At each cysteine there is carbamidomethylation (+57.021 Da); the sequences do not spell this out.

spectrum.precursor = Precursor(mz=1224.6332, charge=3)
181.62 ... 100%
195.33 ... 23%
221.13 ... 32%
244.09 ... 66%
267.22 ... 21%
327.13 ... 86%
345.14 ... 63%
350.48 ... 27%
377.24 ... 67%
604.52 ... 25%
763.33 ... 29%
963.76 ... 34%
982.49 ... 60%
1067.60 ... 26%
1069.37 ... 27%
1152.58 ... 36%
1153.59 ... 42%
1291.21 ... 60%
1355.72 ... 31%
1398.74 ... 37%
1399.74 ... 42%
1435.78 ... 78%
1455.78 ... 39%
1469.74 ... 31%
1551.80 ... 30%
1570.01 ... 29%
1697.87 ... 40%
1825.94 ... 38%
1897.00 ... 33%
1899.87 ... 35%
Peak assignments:
982.49 → y9
1152.58 → y11
1435.78 → y14
1697.87 → y16
1825.94 → y17
1897.00 → y18
1398.74 → y27²⁺
244.09 → b2
345.14 → b3
763.33 → b7
327.13 → b3-H2O
1153.59 → y11 M+1
Best candidate: DQTFAEALSEPGLVFVAAKFDGILGLGYNSISVDK
Posterior probability: 0.90
PTMs: none
Matched intensity: 47%
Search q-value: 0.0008
Source protein: Cathepsin D (cathD, Q7K485)
Species: Drosophila melanogaster
Measured neutral mass: 3670.878 Da

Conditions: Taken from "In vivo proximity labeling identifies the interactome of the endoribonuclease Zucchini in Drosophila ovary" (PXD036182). The specimen is from Drosophila melanogaster. Experimental condition: material: ovary; genotype: transgenic Zucchini-TurboID; treatment: bait: Zucchini-TurboID; extract: streptavidin-enriched biotinylated peptides. Proteolysis: trypsin. Fragmentation by HCD; spectra measured on Orbitrap Eclipse.